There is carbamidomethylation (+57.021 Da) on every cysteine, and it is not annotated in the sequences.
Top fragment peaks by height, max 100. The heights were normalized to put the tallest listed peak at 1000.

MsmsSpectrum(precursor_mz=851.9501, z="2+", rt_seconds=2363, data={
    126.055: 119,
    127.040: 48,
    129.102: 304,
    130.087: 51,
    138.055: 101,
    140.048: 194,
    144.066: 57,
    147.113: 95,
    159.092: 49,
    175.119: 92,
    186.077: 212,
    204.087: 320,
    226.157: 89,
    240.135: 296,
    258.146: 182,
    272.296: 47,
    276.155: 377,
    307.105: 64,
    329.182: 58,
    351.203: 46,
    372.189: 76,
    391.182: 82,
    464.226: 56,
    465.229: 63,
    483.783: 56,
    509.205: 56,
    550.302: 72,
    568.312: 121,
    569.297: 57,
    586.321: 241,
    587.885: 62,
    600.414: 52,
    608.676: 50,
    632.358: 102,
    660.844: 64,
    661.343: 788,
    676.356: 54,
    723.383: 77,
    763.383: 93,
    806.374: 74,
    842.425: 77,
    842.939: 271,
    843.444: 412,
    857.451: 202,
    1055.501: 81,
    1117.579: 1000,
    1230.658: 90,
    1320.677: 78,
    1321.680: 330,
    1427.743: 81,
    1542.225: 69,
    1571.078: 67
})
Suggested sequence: EKNTLPTKDTIADEK, probability 99%
Modified residues: none | Calculated mass: 1701.8785 Da | Mass error: +4.2 ppm | Explained intensity: 50% | Bonds covered: 8 of 14 | Organism: Nematostella vectensis | Observed mass: 1701.886 Da | Order taken from the database: E1-K2, P6-D9, T10-A12
What each peak is: {"y1-H2O": 129.102, "y1-NH3": 130.087, "y1": 147.113, "b2-H2O": 240.135, "b2": 258.146, "y2": 276.155, "int NTL": 329.182, "b3": 372.189, "y3": 391.182, "b5-H2O": 568.312, "b5-NH3": 569.297, "b5": 586.321, "y6": 676.356, "y13 2+": 723.383, "precursor-H2O 2+": 842.939, "precursor-NH3 2+": 843.444, "y10": 1117.579, "y11": 1230.658, "b13": 1427.743}

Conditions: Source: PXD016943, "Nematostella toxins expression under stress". The sample derives from Nematostella vectensis. The sample: material: whole polyps (3 females pooled); strain: North Carolina population; treatment: control (20 °C, normal conditions). The enzyme used for digestion was trypsin. The spectra come from Q Exactive, and fragmentation was by HCD.